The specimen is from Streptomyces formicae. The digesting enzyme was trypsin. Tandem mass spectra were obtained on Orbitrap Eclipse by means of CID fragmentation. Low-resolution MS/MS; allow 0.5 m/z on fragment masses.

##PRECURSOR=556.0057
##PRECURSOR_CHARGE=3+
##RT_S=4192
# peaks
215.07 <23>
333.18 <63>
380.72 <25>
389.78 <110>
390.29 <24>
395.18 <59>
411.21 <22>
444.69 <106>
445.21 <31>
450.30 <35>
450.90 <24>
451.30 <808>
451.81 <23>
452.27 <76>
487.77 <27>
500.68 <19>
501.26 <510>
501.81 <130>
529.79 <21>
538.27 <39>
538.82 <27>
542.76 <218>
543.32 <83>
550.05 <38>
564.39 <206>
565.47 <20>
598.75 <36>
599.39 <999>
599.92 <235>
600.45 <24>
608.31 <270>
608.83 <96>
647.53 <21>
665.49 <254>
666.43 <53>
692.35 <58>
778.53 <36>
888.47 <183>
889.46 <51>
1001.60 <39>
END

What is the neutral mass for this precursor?
1664.995 Da, from (m/z − 1.00728) × 3.

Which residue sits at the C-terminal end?
It is lysine (K).

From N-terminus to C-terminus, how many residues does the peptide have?
10 residues long.

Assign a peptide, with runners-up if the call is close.
(tmtpro)-TGNDPVITLK(tmtpro) - 0.99

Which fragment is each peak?
333.18  y3^2
389.78  y4^2
395.18  b5^2
444.69  b6^2
451.30  y1
487.77  y6^2
501.26  b7^2
542.76  b8-18^2
550.05  p-18^3
564.39  y2
565.47  y2 M+1
599.39  b9-18^2
608.31  b9^2
647.53  y3-18
665.49  y3
666.43  y3 M+1
692.35  b4
778.53  y4
888.47  b6
889.46  b6 M+1
1001.60  b7